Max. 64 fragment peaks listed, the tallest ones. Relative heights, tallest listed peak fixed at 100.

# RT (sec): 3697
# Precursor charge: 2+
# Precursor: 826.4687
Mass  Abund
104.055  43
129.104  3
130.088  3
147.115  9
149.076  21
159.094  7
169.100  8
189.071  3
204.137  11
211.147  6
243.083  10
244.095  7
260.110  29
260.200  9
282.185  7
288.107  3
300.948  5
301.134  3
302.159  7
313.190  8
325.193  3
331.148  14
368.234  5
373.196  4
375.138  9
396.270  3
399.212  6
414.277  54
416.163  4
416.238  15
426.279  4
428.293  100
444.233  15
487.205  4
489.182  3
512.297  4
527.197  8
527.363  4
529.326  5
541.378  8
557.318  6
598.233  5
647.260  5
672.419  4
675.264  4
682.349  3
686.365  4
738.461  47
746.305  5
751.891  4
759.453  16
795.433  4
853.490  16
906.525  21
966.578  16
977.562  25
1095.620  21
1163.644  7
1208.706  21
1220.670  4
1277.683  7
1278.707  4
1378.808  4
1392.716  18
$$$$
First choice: AAMGLLELDPNLPLGK (firm, 99%)
Mods: none
Elemental formula: C74H126N18O22S
Calculated monoisotopic mass: 1650.9015 Da
Precursor mass error: +12.9 ppm
Cleavages seen: 11 of 15
Observed mass: 1650.923 Da
Peak labels: 147.115 -> y1, 204.137 -> y2, 414.277 -> y4, 527.363 -> y5, 738.461 -> y7, 853.490 -> y8, 966.578 -> y9, 1095.620 -> y10, 1208.706 -> y11, 1378.808 -> y13, 331.148 -> b4, 444.233 -> b5, 557.318 -> b6, 686.365 -> b7, 129.104 -> y1-18, 130.088 -> y1-17, 416.238 -> a5, 529.326 -> a6, 260.110 -> AMG internal, 302.159 -> MGL internal, 325.193 -> PNL internal, 373.196 -> AMGL internal, 104.055 -> imm(M)

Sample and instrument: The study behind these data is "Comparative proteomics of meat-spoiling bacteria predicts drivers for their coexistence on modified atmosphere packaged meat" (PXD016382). Conditions of this sample: material: bacterial cells; medium: meat simulation medium; time: exponential growth phase. Protease used: trypsin. For these measurements the instrument was Q Exactive HF-X and fragmentation was done by HCD.